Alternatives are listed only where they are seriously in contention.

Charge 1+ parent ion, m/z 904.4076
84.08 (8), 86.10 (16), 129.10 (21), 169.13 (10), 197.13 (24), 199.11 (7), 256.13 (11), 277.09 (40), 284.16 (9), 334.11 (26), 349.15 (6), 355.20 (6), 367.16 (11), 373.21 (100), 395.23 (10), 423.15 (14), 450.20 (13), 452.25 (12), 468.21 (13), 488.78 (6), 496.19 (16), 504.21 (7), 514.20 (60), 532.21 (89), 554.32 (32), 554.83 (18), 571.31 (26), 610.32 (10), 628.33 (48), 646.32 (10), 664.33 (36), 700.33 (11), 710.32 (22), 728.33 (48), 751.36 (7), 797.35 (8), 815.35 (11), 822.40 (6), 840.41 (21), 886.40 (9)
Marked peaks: {"373.21": "y4", "571.31": "y6", "628.33": "y7", "277.09": "b2", "334.11": "b3", "532.21": "b5", "728.33": "b7", "815.35": "b8", "355.20": "y4-H2O", "610.32": "y7-H2O", "367.16": "b4-CH4SO", "468.21": "b5-CH4SO", "514.20": "b5-H2O", "664.33": "b7-CH4SO", "710.32": "b7-H2O", "751.36": "b8-CH4SO", "797.35": "b8-H2O", "504.21": "a5", "700.33": "a7", "840.41": "parent-CH4SO", "886.40": "parent-H2O", "169.13": "int(PV-CO)", "197.13": "int(PV)", "199.11": "int(PT)", "256.13": "int(GPT)", "284.16": "int(PVS)", "395.23": "int(PTPV)"}
Candidate peptides:
1. M[+15.9949]EGPTPVSA	99%
Chemical formula: C37H61N9O15S; Theoretical neutral mass: 903.4008 Da; Error: -0.5 ppm; Matched intensity: 79%; Backbone bonds with an ion: 5 of 8; From protein: NADH-ubiquinone oxidoreductase chain 5 (MT-ND5, P03915); Position in protein: 237-245; Order taken from the database: M1-E2, P4-T5, P6-V7

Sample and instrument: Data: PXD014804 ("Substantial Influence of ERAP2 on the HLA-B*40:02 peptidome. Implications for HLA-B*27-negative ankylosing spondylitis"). The sample was taken from Homo sapiens. Conditions of this sample: strain: HMy2.C1R transfected with HLA-B*40:02; material: B lymphoblastoid cells; extract: HLA class I-bound peptides (W6/32 immunoaffinity, acid elution). Digestion: none; peptides measured without protease treatment. The instrument was Q Exactive, and the fragmentation method was HCD.